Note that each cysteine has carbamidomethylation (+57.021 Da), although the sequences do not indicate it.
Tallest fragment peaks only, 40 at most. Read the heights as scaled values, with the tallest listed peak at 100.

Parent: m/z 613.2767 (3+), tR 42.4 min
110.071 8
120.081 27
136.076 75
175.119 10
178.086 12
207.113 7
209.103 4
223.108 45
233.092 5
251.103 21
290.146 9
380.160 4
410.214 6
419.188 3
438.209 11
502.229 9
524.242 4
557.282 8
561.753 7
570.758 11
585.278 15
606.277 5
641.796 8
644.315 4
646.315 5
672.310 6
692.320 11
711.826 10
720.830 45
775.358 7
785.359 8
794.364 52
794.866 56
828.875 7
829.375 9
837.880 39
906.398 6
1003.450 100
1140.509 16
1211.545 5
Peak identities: {"y1 +R": 175.119, "y2 +D": 290.146, "y3 +E": 419.188, "y5 +QV": 646.315, "y6 +E": 775.358, "y7 +M": 906.398, "y8 +P": 1003.450, "y8(2+)": 502.229, "y9 +H": 1140.509, "y9(2+)": 570.758, "y10 +A": 1211.545, "y10(2+)": 606.277, "y11(2+) +A": 641.796, "y12(2+) +T": 692.320, "y13(2+) +G": 720.830, "y14(2+) +F": 794.364, "y15(2+) +S": 837.880, "b2 +YS": 251.103, "y9-H2O(2+)": 561.753, "y13-H2O(2+)": 711.826, "y14-H2O(2+)": 785.359, "y15-H2O(2+)": 828.875, "y15-NH3(2+)": 829.375, "b2-H2O": 233.092, "b3-H2O": 380.160, "a2": 223.108, "int AH": 209.103, "Imm-H": 110.071, "Imm-F": 120.081, "Imm-Y": 136.076, "y14(2+)+i": 794.866}
Best hit: YSFGTAAHPMEQVEDR
Probability correct: 0.99
Formula: C79H116N22O27S
Error: -1.0 ppm
Intensity explained: 90%
Protein: Ubiquitin carboxyl-terminal hydrolase 32 (USP32, Q8NFA0)

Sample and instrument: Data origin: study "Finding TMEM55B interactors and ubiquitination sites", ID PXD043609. Sample source (organism): Homo sapiens. Recorded for this sample: strain: U2OS; material: cells; genotype: overexpression of TMEM55B-GFP; extract: GFP immunoprecipitation, gel bands. Protease used: trypsin. Data were collected with HCD fragmentation on Orbitrap Fusion Lumos.